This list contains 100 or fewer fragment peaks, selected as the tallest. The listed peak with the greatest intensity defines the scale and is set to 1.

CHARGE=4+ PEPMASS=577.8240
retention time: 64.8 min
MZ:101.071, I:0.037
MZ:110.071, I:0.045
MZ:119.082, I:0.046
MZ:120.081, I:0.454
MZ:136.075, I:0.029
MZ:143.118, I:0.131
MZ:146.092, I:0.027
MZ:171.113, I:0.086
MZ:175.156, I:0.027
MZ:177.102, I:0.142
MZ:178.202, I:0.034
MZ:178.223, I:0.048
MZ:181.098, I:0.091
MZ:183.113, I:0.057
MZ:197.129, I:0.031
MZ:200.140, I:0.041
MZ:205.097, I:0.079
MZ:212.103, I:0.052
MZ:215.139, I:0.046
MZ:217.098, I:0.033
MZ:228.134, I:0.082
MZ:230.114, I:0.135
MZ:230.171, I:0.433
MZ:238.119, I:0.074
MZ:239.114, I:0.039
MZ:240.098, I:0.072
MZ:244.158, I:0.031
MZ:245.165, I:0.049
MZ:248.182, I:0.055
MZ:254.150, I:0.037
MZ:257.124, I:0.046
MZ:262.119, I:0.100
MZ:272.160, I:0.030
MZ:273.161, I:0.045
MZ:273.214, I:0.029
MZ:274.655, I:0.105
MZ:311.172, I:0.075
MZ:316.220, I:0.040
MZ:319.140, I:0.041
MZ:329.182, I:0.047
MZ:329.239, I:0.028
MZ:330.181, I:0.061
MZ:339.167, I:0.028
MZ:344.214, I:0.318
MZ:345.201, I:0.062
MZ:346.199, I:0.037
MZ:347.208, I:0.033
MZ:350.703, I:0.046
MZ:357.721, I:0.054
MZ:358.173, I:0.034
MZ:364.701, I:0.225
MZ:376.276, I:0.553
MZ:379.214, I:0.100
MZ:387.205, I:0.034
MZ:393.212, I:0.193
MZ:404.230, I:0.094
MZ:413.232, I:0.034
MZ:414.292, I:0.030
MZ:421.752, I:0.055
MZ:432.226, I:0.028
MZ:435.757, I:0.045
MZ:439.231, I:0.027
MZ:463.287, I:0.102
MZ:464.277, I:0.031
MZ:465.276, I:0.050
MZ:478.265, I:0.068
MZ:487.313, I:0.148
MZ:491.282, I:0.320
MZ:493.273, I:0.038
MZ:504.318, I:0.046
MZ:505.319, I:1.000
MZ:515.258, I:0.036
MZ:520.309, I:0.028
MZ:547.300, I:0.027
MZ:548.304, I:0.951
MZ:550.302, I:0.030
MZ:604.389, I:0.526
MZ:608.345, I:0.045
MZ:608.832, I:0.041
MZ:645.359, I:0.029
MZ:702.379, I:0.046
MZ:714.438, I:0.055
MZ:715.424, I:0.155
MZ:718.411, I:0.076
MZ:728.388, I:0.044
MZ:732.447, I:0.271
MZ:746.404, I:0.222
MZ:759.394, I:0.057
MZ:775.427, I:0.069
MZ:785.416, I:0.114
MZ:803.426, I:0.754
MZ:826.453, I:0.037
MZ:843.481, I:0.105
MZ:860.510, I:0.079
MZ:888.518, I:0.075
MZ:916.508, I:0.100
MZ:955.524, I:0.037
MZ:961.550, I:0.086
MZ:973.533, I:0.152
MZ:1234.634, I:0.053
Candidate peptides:
#1 [TMT6plex]-NFGPTGIGFGGLTQQVEK[TMT6plex] (99%)
Modified residues: a TMT 6/10/11-plex tag on the N-terminus and a TMT 6/10/11-plex tag on K18
Molecular formula: C99[13C]8H168N24[15N]2O30
Precursor error: +1.7 ppm
Cleavages seen: 15 of 17
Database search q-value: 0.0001
From protein: Cysteine and glycine-rich protein 3 (Csrp3, P50462)
Order taken from the database: F9-G11
Explained peaks:
376.276	y(1) +K[TMT6plex]
505.319	y(2) +E
604.389	y(3) +V
732.447	y(4) +Q
860.510	y(5) +Q
961.550	y(6) +T
344.214	b(1) +[TMT6plex]-N
491.282	b(2) +F
548.304	b(3) +G
645.359	b(4) +P
746.404	b(5) +T
803.426	b(6) +G
916.508	b(7) +I
973.533	b(8) +G
1234.634	b(11) +FGG
487.313	y(2)-H2O
244.158	y(2)-H2O^2+
714.438	y(4)-H2O
715.424	y(4)-NH3
357.721	y(4)-H2O^2+
843.481	y(5)-NH3
421.752	y(5)-H2O^2+
728.388	b(5)-H2O
785.416	b(6)-H2O
955.524	b(8)-H2O
316.220	a(1)
463.287	a(2)
520.309	a(3)
718.411	a(5)
775.427	a(6)
888.518	a(7)
143.118	int GI-CO
171.113	int GI
177.102	int FG-CO
197.129	int LT-H2O
200.140	int QV-CO
205.097	int FG
212.103	int TQ-H2O
215.139	int LT
228.134	int QV
230.114	int TQ
254.150	int TGI-H2O
257.124	int QQ
262.119	int GFG
272.160	int TGI
319.140	int GFGG
329.182	int TGIG
358.173	int TQQ
101.071	Imm-Q
120.081	Imm-F
230.171	whole tag

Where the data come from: Sample: Mus musculus. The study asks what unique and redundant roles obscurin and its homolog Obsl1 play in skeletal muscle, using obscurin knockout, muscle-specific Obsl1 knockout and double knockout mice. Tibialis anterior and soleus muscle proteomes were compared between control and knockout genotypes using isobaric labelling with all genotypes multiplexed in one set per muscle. Conditions of this sample: run type: fraction series; material: soleus muscle. The digestion used trypsin. These are HCD spectra acquired on LTQ Orbitrap Elite.